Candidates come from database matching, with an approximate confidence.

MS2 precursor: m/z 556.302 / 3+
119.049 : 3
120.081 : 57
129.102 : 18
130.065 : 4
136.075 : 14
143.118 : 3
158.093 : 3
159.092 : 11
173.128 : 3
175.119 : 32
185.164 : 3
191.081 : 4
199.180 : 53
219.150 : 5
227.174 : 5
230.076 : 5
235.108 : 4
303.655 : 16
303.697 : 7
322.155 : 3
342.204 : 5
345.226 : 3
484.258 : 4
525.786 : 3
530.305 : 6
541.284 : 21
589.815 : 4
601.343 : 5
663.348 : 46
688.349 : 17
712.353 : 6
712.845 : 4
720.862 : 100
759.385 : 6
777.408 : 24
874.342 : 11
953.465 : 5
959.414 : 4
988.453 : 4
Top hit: unknown
Neutral mass: 1665.884 Da

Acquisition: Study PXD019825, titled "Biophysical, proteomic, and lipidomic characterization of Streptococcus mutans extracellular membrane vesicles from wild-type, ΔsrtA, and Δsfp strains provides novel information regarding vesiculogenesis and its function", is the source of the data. The sample material stems from Streptococcus mutans serotype C. Recorded for this sample: material: cytoplasmic membrane; medium: Terleckyj defined medium; genotype: wild type. Proteins were subjected to digestion with trypsin. Acquisition was done on Q Exactive HF.